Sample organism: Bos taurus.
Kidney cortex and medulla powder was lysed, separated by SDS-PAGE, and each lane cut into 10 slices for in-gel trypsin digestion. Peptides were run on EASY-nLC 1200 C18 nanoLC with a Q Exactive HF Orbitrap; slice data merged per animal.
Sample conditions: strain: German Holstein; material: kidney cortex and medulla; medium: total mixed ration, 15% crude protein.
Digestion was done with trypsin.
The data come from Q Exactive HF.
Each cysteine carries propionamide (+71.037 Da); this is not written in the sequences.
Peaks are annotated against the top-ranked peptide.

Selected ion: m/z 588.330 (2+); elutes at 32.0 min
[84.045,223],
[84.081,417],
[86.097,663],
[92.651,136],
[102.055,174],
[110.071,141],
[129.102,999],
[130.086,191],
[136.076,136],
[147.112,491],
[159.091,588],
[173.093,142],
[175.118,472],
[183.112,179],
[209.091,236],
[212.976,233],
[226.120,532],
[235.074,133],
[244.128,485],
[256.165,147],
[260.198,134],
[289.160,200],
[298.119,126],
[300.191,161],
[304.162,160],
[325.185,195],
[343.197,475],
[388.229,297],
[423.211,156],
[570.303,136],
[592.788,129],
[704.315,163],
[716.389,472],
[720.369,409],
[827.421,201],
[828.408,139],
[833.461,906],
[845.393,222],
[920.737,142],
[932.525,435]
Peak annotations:
84.045,imm(E-H2O)
84.081,imm(K-NH3)
86.097,imm(L/I)
102.055,imm(E)
129.102,y1-H2O
130.086,y1-NH3
147.112,y1
226.120,b2-H2O
244.128,b2
260.198,y2
325.185,b3-H2O
343.197,b3
720.369,y6
833.461,y7
932.525,y8
Likeliest peptide: DKVLTTEELK, probability 0.99
Mods: none; Elemental formula: C51H90N12O19; Matched intensity: 56%; Bonds covered: 5 of 9; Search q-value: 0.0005; Source protein: Arginine--tRNA ligase, cytoplasmic (RARS1, A7YW98); Protein positions: 483-492; Neutral mass: 1174.645 Da; Residues the ladder does not order: D1-K2, T5-E8